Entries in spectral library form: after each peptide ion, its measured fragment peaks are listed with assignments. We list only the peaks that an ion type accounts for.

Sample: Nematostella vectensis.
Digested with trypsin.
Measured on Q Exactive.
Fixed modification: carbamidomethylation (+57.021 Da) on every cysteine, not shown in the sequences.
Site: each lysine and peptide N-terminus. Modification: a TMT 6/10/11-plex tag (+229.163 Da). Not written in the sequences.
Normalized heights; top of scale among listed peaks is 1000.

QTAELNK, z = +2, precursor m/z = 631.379
230.169 1000 "intact tag"
330.232 179 "a1"
358.227 378 "b1"
376.274 232 "y1"
431.280 48 "a2"
459.273 138 "b2"
473.293 26 "y2-NH3"
490.317 187 "y2"
502.317 34 "a3"
512.302 21 "b3-H2O"
530.312 100 "b3"
603.401 205 "y3"
659.354 287 "b4"
732.443 106 "y4"
744.444 26 "a5"
772.437 146 "b5"
803.479 147 "y5"
886.478 120 "b6"
904.529 269 "y6"
Reliability: 0.99

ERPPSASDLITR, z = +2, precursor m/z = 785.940
112.087 90 "imm(R-NH3)"
157.108 38 "y1-H2O"
175.118 582 "y1"
230.169 91 "intact tag"
259.139 150 "y2-NH3"
276.165 70 "y2"
331.216 40 "a1"
359.211 117 "b1"
372.223 26 "y3-NH3"
389.249 34 "y3"
487.317 32 "a2"
498.285 94 "b2-NH3"
502.333 801 "y4"
515.312 374 "b2"
555.239 30 "PPSASD internal"
600.333 18 "y5-NH3"
617.357 17 "y5"
689.876 44 "b11-H2O++"
775.427 18 "y7"
776.933 283 "precursor-H2O++"
862.457 25 "y8"
959.511 37 "y9"
1038.554 47 "y10-H2O"
1039.536 39 "y10-NH3"
1051.531 38 "b8-H2O"
1052.516 120 "b8-NH3"
1056.563 615 "y10"
1069.543 1000 "b8"
1165.601 35 "b9-NH3"
1182.627 271 "b9"
1195.634 22 "y11-NH3"
1212.663 209 "y11"
1267.717 98 "a10"
1278.684 19 "b10-NH3"
1295.709 225 "b10"
1378.742 41 "b11-H2O"
Reliability: 0.99

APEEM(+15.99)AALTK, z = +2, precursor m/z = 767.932
230.170 1000 "intact tag"
273.212 472 "a1"
301.206 935 "b1"
356.144 97 "PEE internal"
358.228 62 "y5-NH3++"
376.275 316 "y1"
477.323 313 "y2"
499.306 63 "a3"
527.302 115 "b3"
590.406 226 "y3"
628.349 111 "a4"
656.343 124 "b4"
661.443 208 "y4"
732.480 160 "y5"
739.381 49 "b5-CH4SO"
758.926 35 "precursor-H2O++"
810.417 73 "b6-CH4SO"
815.517 148 "y6-CH4SO"
881.453 110 "b7-CH4SO"
944.558 93 "y7-CH4SO"
994.538 95 "b8-CH4SO"
1058.532 39 "b8"
1073.604 42 "y8-CH4SO"
1095.584 45 "b9-CH4SO"
1170.654 631 "y9-CH4SO"
1234.652 172 "y9"
Reliability: 0.99